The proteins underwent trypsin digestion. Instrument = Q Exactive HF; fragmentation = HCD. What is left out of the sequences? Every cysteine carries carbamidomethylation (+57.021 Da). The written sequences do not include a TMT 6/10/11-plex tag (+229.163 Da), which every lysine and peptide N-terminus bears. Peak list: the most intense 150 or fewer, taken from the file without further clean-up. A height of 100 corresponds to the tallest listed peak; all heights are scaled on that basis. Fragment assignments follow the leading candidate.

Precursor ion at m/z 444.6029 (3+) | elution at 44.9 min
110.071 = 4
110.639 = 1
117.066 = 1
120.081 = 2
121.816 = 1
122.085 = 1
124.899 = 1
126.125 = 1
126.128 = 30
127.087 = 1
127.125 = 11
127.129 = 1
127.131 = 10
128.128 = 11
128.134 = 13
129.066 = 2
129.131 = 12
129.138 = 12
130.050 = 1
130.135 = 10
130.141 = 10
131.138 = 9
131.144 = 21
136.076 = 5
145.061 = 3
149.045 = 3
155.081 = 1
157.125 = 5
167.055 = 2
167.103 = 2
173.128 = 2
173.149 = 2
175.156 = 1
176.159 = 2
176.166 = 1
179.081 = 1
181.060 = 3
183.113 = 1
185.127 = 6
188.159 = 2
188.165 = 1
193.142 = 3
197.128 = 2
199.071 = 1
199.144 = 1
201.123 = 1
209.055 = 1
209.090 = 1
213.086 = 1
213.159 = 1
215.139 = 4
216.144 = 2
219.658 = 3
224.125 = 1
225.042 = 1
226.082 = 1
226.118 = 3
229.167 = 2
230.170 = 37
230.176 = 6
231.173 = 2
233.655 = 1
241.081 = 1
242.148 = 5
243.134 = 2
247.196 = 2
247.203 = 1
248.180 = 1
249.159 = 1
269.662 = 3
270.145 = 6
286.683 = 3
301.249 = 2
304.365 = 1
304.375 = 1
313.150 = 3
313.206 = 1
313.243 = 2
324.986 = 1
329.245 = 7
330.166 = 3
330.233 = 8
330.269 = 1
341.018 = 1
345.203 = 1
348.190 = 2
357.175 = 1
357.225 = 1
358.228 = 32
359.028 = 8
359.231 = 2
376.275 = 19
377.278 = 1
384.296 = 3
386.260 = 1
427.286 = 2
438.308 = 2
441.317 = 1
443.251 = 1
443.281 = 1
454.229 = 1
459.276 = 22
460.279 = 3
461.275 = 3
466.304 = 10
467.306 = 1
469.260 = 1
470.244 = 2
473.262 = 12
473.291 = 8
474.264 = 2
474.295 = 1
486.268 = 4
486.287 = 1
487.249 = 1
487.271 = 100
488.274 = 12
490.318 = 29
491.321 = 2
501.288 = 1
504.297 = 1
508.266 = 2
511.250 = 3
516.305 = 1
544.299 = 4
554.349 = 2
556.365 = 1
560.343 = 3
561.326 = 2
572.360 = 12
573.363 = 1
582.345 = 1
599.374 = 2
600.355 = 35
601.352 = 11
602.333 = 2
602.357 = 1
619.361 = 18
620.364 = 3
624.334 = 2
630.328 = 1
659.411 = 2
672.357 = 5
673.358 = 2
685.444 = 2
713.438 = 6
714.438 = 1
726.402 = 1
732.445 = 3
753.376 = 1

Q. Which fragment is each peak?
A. 376.275: y1+; 490.318: y2+; 619.361: y3+; 732.445: y4+; 358.228: b1+; 487.271: b2+; 600.355: b3+; 713.438: b4+; 473.291: y2-NH3+; 601.352: y3-H2O+; 602.333: y3-NH3+; 714.438: y4-H2O+; 469.260: b2-H2O+; 470.244: b2-NH3+; 582.345: b3-H2O+; 330.233: a1+; 459.276: a2+; 572.360: a3+; 685.444: a4+; 215.139: internal EI-CO; 243.134: internal EI; 357.175: internal LEN; 230.170: whole tag; 126.125: tag reporter; 126.128: tag reporter; 127.125: tag reporter; 127.129: tag reporter; 127.131: tag reporter; 128.128: tag reporter; 128.134: tag reporter; 129.131: tag reporter; 129.138: tag reporter; 130.135: tag reporter; 130.141: tag reporter; 131.138: tag reporter; 131.144: tag reporter; 231.173: whole tag isotope; 359.231: b1+ isotope; 377.278: y1+ isotope; 460.279: a2+ isotope; 474.295: y2-NH3+ isotope; 488.274: b2+ isotope; 491.321: y2+ isotope; 573.363: a3+ isotope; 602.357: y3-H2O+ isotope; 620.364: y3+ isotope

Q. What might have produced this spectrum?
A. QEILENK
Assignment confidence: near certain, 99%

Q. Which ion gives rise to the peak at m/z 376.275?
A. The ion observed at m/z 376.275 is y1+. It represents the last residue (K), charge 1+.

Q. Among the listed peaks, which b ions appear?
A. b1, b2, b3 and b4.

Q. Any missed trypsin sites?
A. Zero missed sites.